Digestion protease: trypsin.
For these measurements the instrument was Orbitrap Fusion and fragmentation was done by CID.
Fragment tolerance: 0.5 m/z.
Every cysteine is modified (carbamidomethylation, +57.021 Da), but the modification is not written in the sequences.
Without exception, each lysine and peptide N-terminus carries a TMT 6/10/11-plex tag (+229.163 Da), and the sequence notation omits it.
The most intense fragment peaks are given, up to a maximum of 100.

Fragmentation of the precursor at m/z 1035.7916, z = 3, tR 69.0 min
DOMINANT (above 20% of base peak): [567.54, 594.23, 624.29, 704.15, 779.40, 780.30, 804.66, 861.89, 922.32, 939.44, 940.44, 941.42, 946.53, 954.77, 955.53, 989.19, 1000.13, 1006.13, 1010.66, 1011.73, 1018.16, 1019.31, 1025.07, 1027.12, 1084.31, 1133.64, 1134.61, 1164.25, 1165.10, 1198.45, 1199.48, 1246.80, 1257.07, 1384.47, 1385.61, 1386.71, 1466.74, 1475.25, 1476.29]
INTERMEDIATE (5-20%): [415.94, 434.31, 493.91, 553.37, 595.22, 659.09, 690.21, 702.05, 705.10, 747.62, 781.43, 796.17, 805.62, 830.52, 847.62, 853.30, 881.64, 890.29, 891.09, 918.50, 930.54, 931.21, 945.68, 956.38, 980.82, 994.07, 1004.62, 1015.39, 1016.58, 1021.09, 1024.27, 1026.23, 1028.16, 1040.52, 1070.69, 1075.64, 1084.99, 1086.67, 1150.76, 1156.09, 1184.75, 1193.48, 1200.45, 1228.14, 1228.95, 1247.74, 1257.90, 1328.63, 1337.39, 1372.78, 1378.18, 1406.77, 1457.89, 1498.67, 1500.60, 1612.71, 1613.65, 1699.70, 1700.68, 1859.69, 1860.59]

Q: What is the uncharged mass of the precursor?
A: 3104.353 Da. Working: subtract the proton mass 1.00728 from the m/z, then multiply by 3.

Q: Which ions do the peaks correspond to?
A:
y3	434.31
y4	594.23
y6	779.40
y7	939.44
y9	1198.45
y11	1384.47
y12	1498.67
y13	1612.71
y14	1699.70
y15	1859.69
y15²⁺	930.54
b3	830.52
b3²⁺	415.94
b5	1004.62
b6	1133.64
b6²⁺	567.54
b7	1246.80
b8	1406.77
b8²⁺	704.15
b9²⁺	747.62
b10²⁺	804.66
b11²⁺	861.89
b12²⁺	890.29
b13²⁺	954.77
b15²⁺	1084.31
b16²⁺	1164.25
y7-NH3	922.32
b13-H2O²⁺	945.68
y4 isotope	595.22
y6 isotope	780.30
y9 isotope	1199.48
b7 isotope	1247.74
y11 isotope	1385.61
y13 isotope	1613.65
y15 isotope	1860.59

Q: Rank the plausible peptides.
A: KENSSEICSNNGECVCGQCVCR (99%)

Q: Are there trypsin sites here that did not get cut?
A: Missed sites: 1, after K1.

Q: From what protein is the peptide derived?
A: Integrin beta-1 (ITGB1, P05556), residues 518 to 539.

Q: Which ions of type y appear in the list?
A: y3, y4, y6, y7, y9, y11, y12, y13, y14 and y15.

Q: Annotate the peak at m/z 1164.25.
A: The signal at m/z 1164.25 is annotated b16²⁺: the first 16 residues (KENSSEICSNNGECVC), charge 2+.